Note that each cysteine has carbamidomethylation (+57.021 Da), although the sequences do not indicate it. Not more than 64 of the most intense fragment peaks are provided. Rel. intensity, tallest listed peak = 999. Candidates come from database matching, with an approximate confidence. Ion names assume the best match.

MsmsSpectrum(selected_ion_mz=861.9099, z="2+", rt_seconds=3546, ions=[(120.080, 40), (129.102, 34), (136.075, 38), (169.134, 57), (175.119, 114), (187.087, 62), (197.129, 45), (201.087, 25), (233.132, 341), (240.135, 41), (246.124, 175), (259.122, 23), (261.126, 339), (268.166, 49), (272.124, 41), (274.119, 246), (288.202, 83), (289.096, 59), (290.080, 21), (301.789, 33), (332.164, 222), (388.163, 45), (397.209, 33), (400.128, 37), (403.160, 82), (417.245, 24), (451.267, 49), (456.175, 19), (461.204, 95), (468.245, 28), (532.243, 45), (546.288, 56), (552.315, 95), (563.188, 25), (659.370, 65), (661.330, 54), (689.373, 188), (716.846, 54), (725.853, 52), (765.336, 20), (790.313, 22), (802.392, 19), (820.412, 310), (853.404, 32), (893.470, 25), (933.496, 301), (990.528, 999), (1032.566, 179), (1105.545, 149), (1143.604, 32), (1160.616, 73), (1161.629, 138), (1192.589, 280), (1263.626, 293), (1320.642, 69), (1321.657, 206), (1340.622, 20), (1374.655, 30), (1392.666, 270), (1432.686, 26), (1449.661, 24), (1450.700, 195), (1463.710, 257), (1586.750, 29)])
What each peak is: imm. Y (136.075), y1 (175.119), a2 (246.124), b2 (274.119), y2 (288.202), internal-CQV (388.163), b3 (403.160), y3 (451.267), y4 (552.315), b4 (563.188), y5 (689.373), y11-NH3^2 (716.846), b6 (790.313), y6-H2O (802.392), y6 (820.412), precursor-NH3^2 (853.404), y7 (933.496), y8 (1032.566), y9-NH3 (1143.604), y9 (1160.616), y10 (1320.642), y11-NH3 (1432.686)
Proposed peptides:
* SWECQVLMHTYLR 99%
Molecular formula: C76H115N21O21S2 | Precursor mass error: +2.0 ppm | Explained intensity: 32% | Bonds covered: 11 of 12 | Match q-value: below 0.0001 | Observed mass: 1721.805 Da
Another precursor seems to contribute: M(+15.99)LAEASDPAYLEEIR/2 at m/z 862.41, with b2 (261.126), b3 (332.164), y3 (417.245), b4 (461.204), b5 (532.243), y4 (546.288), y5 (659.370), y7 (893.470), y8 (990.528), y9 (1105.545), y10 (1192.589), y11 (1263.626), y12 (1392.666)

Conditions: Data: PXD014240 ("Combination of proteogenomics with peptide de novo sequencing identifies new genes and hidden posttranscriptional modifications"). Sample origin: Sordaria macrospora. Sample conditions: strain: R19027 (wild type); genotype: wild type; genome: PRJNA391581; material: mycelium; time: 7 days; medium: BMM liquid medium; method: trypsin digestion, pH 8. Peptides were produced with trypsin as the protease.